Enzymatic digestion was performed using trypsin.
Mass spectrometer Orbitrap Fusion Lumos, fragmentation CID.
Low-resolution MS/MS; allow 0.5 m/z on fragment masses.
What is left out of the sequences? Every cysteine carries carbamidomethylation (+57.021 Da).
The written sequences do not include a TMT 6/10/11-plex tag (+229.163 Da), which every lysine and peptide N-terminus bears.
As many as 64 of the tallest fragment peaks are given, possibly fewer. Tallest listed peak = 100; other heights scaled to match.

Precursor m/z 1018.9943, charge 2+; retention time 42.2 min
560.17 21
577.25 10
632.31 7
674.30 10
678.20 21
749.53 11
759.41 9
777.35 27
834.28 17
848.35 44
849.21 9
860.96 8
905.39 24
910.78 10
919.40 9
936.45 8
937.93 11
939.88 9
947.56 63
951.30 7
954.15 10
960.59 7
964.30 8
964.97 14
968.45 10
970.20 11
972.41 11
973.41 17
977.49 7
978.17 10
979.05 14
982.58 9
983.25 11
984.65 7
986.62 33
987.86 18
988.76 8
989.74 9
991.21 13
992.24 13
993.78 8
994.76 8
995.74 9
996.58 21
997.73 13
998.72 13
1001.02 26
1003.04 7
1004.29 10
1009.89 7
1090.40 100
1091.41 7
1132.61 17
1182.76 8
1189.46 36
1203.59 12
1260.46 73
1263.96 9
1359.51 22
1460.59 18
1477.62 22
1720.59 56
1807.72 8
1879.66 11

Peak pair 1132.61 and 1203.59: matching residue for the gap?
For a gap of 70.98, the match is alanine (A), with residue mass 71.04.

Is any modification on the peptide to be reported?
Nope.

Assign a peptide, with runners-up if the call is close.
{"SPYTVAVGQACNPGACR": 0.99}

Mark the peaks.
y5 = 560.17, y6 = 674.30, y7 = 834.28, y8 = 905.39, y10 = 1090.40, y11 = 1189.46, y12 = 1260.46, y13 = 1359.51, y14 = 1460.59, y16 = 1720.59, y16++ = 860.96, b3 = 577.25, b4 = 678.20, b5 = 777.35, b6 = 848.35, b7 = 947.56, b9 = 1132.61, b10 = 1203.59, b12 = 1477.62, b5-H2O = 759.41, a7 = 919.40, p-H2O++ = 1009.89, b6 isotope = 849.21, y10 isotope = 1091.41